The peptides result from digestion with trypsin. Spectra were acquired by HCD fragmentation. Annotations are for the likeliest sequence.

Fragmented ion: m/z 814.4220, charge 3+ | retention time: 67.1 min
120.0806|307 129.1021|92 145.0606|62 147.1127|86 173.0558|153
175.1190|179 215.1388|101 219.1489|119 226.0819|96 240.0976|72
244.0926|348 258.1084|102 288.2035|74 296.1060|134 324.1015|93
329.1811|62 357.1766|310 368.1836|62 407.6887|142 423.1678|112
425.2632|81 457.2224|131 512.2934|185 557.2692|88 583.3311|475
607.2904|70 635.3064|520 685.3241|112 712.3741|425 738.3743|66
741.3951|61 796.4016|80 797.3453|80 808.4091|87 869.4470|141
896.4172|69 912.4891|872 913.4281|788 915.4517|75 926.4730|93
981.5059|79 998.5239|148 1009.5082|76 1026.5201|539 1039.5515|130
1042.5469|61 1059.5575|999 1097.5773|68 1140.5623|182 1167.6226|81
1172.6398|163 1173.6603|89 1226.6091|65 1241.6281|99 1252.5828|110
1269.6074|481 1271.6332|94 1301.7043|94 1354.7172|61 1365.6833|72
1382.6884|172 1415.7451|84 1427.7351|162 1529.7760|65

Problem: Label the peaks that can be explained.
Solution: y(1) +R (175.12), y(2) +L (288.20), y(3) +H (425.26), y(4) +S (512.29), y(5) +A (583.33), y(6) +E (712.37), y(8) +VT (912.49), y(9) +F (1059.56), y(10) +L (1172.64), b(1) +[Carbamyl]-E (173.06), b(4) +IDR (557.27), b(5) +Q (685.32), b(6)^2 +E (407.69), b(7)^2 +V (457.22), b(8) +I (1026.52), b(9) +N (1140.56), b(10) +E (1269.61), b(10)^2 (635.31), b(11) +L (1382.69), y(7)-NH3 (796.40), b(6)-NH3 (797.35), b(7)-NH3 (896.42), b(10)-NH3 (1252.58), a(1) (145.06), a(8) (998.52), precursor-H2O^3 (808.41), internal NE-H2O (226.08), internal QE-H2O (240.10), internal NE (244.09), internal QE (258.11), internal QEV (357.18), immonium F (120.08)

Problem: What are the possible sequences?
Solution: [Carbamyl]-EIDRQEVINELFVTEASHLR
Estimated probability: 0.99
Lower-ranked matches: none found

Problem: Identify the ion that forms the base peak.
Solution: m/z 1059.5575 is assigned as y(9), that is, the last 9 residues (FVTEASHLR), charge 1+.

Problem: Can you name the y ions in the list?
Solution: y1, y2, y3, y4, y5, y6, y8, y9 and y10.